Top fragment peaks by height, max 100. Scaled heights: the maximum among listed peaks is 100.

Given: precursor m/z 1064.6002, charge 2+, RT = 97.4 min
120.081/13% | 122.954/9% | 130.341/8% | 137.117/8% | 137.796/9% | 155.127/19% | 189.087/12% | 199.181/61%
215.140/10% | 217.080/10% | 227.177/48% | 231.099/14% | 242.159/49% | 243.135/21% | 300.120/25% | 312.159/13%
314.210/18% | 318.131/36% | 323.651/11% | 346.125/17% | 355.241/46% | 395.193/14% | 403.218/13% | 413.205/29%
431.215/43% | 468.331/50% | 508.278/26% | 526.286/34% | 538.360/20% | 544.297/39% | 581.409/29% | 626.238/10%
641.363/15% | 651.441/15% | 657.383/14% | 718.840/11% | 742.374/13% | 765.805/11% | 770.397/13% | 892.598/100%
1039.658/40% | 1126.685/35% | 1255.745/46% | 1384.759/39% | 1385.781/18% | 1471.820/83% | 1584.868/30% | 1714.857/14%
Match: ILSTELSEESFPTLLLISK[+8.0142]
Estimated probability: 99%
Close rivals: nothing close
PTMs: a heavy SILAC label on K19
Chemical formula: C91[13C]6H162N18[15N]2O32
Calculated monoisotopic mass: 2127.1806 Da
Cleavages seen: 14 of 18
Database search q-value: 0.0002
Measured neutral mass: 2127.186 Da
Order not shown by the fragments: T4-E5, P12-L14
Peak identities:
120.08 immonium F
137.12 y_1-18
155.13 y_1
189.09 int(ST)
199.18 a_2
215.14 int(TL)
217.08 int(SE)
227.18 b_2
231.10 int(TE)
242.16 y_2
243.14 int(EL)
300.12 int(STE-18)
314.21 b_3
318.13 int(STE)
346.13 int(SEE)
355.24 y_3
431.22 int(LSTE)
468.33 y_4
526.29 b_5-18
538.36 int(PTLLL)
544.30 b_5
581.41 y_5
651.44 int(PTLLLI)
657.38 b_6
892.60 y_8
1039.66 y_9
1126.69 y_10
1255.75 y_11
1384.76 y_12
1471.82 y_13
1584.87 y_14

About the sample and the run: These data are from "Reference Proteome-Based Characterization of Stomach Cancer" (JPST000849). Organism: Homo sapiens. Conditions of this sample: strain: SNU-16; material: cells; health: stomach cancer; fraction: fraction 6. Enzyme used for proteolysis: trypsin. Acquisition: HCD on Q Exactive.